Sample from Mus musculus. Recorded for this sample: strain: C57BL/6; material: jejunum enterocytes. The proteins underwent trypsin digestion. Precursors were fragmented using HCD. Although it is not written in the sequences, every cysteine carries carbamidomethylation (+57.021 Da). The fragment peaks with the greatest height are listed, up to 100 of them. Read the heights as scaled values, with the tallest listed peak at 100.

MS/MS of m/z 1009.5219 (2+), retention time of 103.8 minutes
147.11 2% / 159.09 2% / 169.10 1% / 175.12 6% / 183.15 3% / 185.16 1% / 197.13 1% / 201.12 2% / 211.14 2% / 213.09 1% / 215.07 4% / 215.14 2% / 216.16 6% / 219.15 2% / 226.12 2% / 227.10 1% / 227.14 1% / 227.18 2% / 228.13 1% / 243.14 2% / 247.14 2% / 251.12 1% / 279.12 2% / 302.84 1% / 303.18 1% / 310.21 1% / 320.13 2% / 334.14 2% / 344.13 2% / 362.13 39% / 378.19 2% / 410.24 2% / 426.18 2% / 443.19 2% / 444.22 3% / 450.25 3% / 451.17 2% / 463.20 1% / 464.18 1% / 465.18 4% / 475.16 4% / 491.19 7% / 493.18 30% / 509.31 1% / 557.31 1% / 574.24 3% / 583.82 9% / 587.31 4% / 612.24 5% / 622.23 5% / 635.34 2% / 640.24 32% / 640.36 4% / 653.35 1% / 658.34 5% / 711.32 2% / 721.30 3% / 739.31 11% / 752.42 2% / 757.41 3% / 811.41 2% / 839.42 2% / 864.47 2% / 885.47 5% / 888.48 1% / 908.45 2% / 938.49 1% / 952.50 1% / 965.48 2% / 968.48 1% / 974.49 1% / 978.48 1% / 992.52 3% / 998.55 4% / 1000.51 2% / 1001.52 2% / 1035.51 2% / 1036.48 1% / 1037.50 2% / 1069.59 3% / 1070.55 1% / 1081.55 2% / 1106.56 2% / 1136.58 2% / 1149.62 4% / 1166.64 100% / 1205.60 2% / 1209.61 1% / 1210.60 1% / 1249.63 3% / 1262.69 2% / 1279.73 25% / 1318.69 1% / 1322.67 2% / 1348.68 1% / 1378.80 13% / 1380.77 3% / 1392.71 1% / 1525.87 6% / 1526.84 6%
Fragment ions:
- y1 +R, 175.12
- y2 +Q, 303.18
- y3 +F, 450.25
- y4 +H, 587.31
- y5 +A, 658.34
- y6 +V, 757.41
- y7 +Q, 885.47
- y8 +L, 998.55
- y9 +A, 1069.59
- y10 +P, 1166.64
- y10^2+, 583.82
- y11 +I, 1279.73
- y11^2+, 640.36
- y12 +V, 1378.80
- y13 +F, 1525.87
- b2 +(ac)-GD, 215.07
- b3 +F, 362.13
- b4 +M, 493.18
- b5 +F, 640.24
- b6 +V, 739.31
- y10-NH3, 1149.62
- y11-NH3, 1262.69
- b3-H2O, 344.13
- b4-H2O, 475.16
- b5-H2O, 622.23
- b6-H2O, 721.30
- a3, 334.14
- a4, 465.18
- a5, 612.24
- a6, 711.32
- parent-H2O^2+, 1000.51
- internal PA, 169.10
- internal IP-CO, 183.15
- internal IP, 211.14
- internal FV-CO, 219.15
- internal QV, 228.13
- internal FV, 247.14
- internal FM-CO, 251.12
- internal FM, 279.12
- internal VIP, 310.21
- internal MFV, 378.19
- internal PALQ, 410.24
- internal FMF, 426.18
Sequence: (ac)-GDFMFVIPALQVAHFQR
Reliability: probable
Modified residues: acetylation on the N-terminus; Chemical formula: C95H140N24O23S; Mass error: +2.4 ppm; Intensity explained: 76%; Bond coverage: 15 of 16; Precursor neutral mass: 2017.029 Da; Residues whose order the peaks leave open: G1-D2